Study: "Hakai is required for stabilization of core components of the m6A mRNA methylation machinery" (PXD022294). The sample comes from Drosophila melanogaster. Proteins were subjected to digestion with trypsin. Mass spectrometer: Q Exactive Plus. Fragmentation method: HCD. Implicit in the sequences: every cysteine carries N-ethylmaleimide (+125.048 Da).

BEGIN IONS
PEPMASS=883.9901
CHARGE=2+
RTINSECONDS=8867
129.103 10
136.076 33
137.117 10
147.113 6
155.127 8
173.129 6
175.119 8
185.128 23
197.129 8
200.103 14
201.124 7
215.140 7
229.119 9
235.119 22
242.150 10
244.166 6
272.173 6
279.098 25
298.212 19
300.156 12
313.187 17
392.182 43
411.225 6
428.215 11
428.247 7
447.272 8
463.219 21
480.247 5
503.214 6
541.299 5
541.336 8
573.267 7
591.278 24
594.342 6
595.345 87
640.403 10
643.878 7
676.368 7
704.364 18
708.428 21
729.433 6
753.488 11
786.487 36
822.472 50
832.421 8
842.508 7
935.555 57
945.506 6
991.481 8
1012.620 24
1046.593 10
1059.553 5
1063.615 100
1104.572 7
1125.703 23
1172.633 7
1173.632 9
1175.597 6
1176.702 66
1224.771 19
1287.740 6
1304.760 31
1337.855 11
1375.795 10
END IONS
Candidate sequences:
#1 YDLAQIQLNLPAELR[Label:13C(6)15N(4)]: high
Modifications: a heavy SILAC label on R15
Calculated monoisotopic mass: 1765.9602 Da
Explained intensity: 72%
Backbone bonds with an ion: 11 of 14
From protein: RING finger protein unkempt (unk, Q86B79)
Ion assignments:
- 136.076: immonium Y
- 185.128: y1
- 200.103: AQ internal
- 201.124: DL-CO internal
- 229.119: DL internal
- 242.150: QI internal
- 279.098: b2
- 298.212: y2
- 300.156: DLA internal
- 313.187: LAQ internal
- 392.182: b3
- 411.225: LPAE internal
- 428.215: DLAQ internal
- 463.219: b4
- 573.267: b5-H2O
- 591.278: b5
- 595.345: y5
- 643.878: y11-H2O^2
- 676.368: a6
- 704.364: b6
- 708.428: y6
- 822.472: y7
- 832.421: b7
- 935.555: y8
- 945.506: b8
- 1046.593: y9-NH3
- 1059.553: b9
- 1063.615: y9
- 1172.633: b10
- 1173.632: b10 iso1
- 1176.702: y10
- 1287.740: y11-NH3
- 1304.760: y11
- 1375.795: y12